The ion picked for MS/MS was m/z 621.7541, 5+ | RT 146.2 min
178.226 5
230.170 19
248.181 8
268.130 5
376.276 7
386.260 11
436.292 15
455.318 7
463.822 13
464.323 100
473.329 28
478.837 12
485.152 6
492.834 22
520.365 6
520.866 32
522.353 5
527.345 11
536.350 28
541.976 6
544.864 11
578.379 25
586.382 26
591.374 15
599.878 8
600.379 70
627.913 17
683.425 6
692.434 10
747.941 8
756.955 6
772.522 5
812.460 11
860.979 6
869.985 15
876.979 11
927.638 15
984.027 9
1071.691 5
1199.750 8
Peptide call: [TMT6plex]-LK[TMT6plex]NGLSQPS[Phospho]EEEVDIPK[TMT6plex]PK[TMT6plex] (confidence 0.99)
Modifications: a TMT 6/10/11-plex tag on the N-terminus, a TMT 6/10/11-plex tag on K2, phosphorylation on S9, a TMT 6/10/11-plex tag on K17 and a TMT 6/10/11-plex tag on K19; Molecular formula: C124[13C]16H235N28[15N]4O43P; Calculated mass: 3103.7342 Da; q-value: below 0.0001; Source protein: Nucleolar RNA helicase 2 (Ddx21, Q9JIK5); Protein positions: 184-202; Observed mass: 3103.734 Da; Order taken from the database: L1-G4, P8-E10, P16-K17
Peak identities:
178.226 5 n/a
230.170 19 cleaved tag
248.181 8 n/a
268.130 5 n/a
376.276 7 y1
386.260 11 n/a
436.292 15 b4^2
455.318 7 y2-H2O
463.822 13 n/a
464.323 100 y4^2
473.329 28 y2
478.837 12 n/a
485.152 6 n/a
492.834 22 b5^2
520.365 6 n/a
520.866 32 y5^2
522.353 5 n/a
527.345 11 b6-H2O^2
536.350 28 b6^2
541.976 6 n/a
544.864 11 n/a
578.379 25 y6^2
586.382 26 n/a
591.374 15 b7-H2O^2
599.878 8 n/a
600.379 70 b7^2
627.913 17 y7^2
683.425 6 int(DIPK[TMT6plex])
692.434 10 y8^2
747.941 8 b10-H3PO4^2
756.955 6 y9^2
772.522 5 n/a
812.460 11 b11-H3PO4^2
860.979 6 n/a
869.985 15 n/a
876.979 11 b12-H3PO4^2
927.638 15 y4
984.027 9 b14-H3PO4^2
1071.691 5 b6
1199.750 8 b7

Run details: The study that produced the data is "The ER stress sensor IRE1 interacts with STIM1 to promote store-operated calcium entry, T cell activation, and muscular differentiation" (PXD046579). The biological source of the sample is Mus musculus. Sample conditions: strain: mouse embryonic fibroblasts; material: cells; medium: 25 mM glucose medium; extract: Fe-NTA phosphopeptide enrichment; mixed genotypes: IRE1 knockout and IRE1 knockout with IRE1-HA re-expression. Digested with trypsin. Fragmentation by HCD; spectra measured on Orbitrap Fusion Lumos.